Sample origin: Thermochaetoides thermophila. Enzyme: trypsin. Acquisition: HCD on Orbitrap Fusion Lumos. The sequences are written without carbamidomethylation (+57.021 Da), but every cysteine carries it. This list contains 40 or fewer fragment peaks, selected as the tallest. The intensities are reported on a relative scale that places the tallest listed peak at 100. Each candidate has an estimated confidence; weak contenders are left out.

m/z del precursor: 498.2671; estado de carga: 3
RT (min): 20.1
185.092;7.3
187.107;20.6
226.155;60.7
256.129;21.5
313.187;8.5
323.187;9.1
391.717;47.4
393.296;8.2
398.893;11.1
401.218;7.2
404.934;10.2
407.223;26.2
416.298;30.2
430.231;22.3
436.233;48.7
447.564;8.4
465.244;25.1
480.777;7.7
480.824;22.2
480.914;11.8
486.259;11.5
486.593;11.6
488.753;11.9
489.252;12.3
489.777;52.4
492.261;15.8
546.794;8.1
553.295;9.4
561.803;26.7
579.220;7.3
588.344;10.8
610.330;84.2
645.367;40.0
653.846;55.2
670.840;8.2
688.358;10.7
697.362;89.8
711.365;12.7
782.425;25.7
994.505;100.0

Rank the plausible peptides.
VSSPKPDHGGDKIR (confidence 0.99)

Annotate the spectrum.
416.298 is y3; 588.344 is y5; 645.367 is y6; 323.187 is y6(2+); 782.425 is y7; 391.717 is y7(2+); 994.505 is y9; 561.803 is y10(2+); 610.330 is y11(2+); 407.223 is y11(3+); 653.846 is y12(2+); 436.233 is y12(3+); 697.362 is y13(2+); 465.244 is y13(3+); 187.107 is b2; 711.365 is b7; 488.753 is y9-H2O(2+); 553.295 is y10-NH3(2+); 688.358 is y13-H2O(2+); 256.129 is b3-H2O; 492.261 is p-H2O(3+); 185.092 is internal SP; 226.155 is internal PK; 313.187 is internal SPK; 489.252 is y9-H2O(2+) 13C